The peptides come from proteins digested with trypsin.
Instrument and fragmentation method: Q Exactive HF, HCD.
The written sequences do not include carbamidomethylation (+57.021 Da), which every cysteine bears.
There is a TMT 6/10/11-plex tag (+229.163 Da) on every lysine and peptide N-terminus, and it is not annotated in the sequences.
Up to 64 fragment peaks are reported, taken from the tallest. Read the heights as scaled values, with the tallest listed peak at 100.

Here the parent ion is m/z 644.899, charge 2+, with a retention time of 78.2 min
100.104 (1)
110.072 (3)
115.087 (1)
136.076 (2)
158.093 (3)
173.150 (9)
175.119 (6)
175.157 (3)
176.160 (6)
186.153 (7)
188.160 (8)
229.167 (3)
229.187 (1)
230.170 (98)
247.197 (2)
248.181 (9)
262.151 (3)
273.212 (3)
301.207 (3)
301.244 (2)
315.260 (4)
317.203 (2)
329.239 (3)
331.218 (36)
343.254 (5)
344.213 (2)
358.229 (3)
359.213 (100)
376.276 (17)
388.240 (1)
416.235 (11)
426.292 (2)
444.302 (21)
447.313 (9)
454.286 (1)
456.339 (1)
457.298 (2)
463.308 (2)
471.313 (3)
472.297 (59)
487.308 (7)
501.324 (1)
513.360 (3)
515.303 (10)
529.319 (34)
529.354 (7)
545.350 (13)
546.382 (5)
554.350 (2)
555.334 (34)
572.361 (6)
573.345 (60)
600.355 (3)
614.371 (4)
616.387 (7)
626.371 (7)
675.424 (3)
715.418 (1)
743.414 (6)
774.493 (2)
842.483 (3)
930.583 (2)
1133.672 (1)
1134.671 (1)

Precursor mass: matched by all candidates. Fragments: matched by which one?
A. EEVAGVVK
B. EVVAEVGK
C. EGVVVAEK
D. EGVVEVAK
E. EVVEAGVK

D = EGVVEVAK.

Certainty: secure, 99%
Peak assignments: 230.17 tag ion; 331.22 a1; 359.21 b1; 376.28 y1; 388.24 a2; 416.24 b2; 447.31 y2; 487.31 a3; 515.30 b3; 529.35 y3-NH3; 546.38 y3; 614.37 b4; 675.42 y4; 715.42 a5; 743.41 b5; 774.49 y5; 842.48 b6; 930.58 y7